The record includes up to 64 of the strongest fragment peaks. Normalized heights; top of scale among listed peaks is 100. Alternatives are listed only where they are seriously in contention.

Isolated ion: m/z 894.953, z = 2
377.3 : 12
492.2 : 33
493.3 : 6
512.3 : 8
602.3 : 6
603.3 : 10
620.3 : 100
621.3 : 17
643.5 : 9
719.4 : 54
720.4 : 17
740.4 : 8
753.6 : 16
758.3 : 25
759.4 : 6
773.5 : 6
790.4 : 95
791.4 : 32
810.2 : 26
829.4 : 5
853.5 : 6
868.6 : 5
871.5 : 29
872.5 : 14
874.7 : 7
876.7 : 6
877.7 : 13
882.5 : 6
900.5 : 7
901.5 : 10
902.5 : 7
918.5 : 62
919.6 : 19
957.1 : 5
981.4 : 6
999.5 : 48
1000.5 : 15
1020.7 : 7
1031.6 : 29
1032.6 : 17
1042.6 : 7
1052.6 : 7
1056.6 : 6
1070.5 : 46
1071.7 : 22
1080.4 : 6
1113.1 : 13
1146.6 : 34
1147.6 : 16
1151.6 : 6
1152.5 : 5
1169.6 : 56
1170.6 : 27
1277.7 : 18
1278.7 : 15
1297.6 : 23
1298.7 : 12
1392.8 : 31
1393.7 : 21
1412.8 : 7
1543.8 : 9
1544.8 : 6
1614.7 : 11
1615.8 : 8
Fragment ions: 377.3 y3+, 492.2 y4+, 620.3 y5+, 719.4 y6+, 790.4 y7+, 918.5 y8+, 1031.6 y9+, 1146.6 y10+, 1277.7 y11+, 1392.8 y12+, 753.6 y13++, 810.2 y14++, 512.3 b5+, 643.5 b6+, 758.3 b7+, 871.5 b8+, 999.5 b9+, 1070.5 b10+, 1169.6 b11+, 1297.6 b12+, 1412.8 b13+, 1543.8 b14+, 1614.7 b15+, 602.3 y5-H2O+, 603.3 y5-NH3+, 773.5 y7-NH3+, 900.5 y8-H2O+, 901.5 y8-NH3+, 740.4 b7-H2O+, 853.5 b8-H2O+, 981.4 b9-H2O+, 1052.6 b10-H2O+, 1151.6 b11-H2O+, 1042.6 a10+, 493.3 y4+ M+1, 621.3 y5+ M+1, 720.4 y6+ M+1, 759.4 b7+ M+1, 791.4 y7+ M+1, 872.5 b8+ M+1, 902.5 y8-NH3+ M+1, 919.6 y8+ M+1, 1000.5 b9+ M+1, 1032.6 y9+ M+1, 1071.7 b10+ M+1, 1147.6 y10+ M+1, 1170.6 b11+ M+1, 1278.7 y11+ M+1, 1298.7 b12+ M+1, 1393.7 y12+ M+1, 1544.8 b14+ M+1, 1615.8 b15+ M+1
Match: VALLDMDLQAVQDMAR, high, 99%
Molecular formula: C75H129N21O25S2 | Backbone bonds with an ion: 14 of 15 | Precursor neutral mass: 1787.891 Da | Order not fixed by the main ion series: V1-A2

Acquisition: Metaproteomics of a methanogenic limonene-degrading enrichment culture containing Methanosaeta and the Omnitrophica (OP3) epibiont Candidatus Velamenicoccus archaeovorus, to study its predatory metabolism. Two replicate cultures were split by differential centrifugation into three cell fractions (10kS cells, 100S aggregates, 100S cells), each separated by SDS-PAGE into 10 gel slices. Digestion enzyme: trypsin. Spectra were acquired by CID fragmentation; the instrument was LTQ Orbitrap Velos. Low-resolution MS/MS; allow 0.5 m/z on fragment masses.